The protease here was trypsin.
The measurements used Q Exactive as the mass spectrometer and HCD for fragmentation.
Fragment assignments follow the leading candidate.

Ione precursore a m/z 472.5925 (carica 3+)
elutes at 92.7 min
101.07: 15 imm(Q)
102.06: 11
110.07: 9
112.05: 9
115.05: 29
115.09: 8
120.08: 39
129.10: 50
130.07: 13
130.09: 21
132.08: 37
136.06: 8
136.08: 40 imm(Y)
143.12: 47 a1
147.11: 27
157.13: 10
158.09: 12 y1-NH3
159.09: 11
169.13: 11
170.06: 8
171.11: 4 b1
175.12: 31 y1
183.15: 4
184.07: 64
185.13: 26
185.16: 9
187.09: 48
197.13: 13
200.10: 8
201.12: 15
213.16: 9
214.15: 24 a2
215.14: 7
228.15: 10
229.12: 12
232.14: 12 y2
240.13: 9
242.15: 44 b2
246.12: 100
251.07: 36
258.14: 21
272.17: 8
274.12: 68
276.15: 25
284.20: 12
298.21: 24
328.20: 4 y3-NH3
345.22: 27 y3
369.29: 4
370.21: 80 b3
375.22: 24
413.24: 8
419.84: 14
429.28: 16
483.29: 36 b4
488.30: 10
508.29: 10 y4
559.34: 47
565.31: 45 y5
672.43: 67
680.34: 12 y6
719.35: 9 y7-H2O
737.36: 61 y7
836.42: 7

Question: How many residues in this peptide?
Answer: 13 residues long.

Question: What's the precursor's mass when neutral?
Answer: Neutral mass: 1414.756 Da; formula: (m/z − 1.00728) × 3.

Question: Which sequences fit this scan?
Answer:
* [Carbamidomethyl]-IAQIPVGDGYLGR: fairly high, 90%

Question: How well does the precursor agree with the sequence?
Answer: Error in ppm: -0.8 (calculated m/z 472.5929).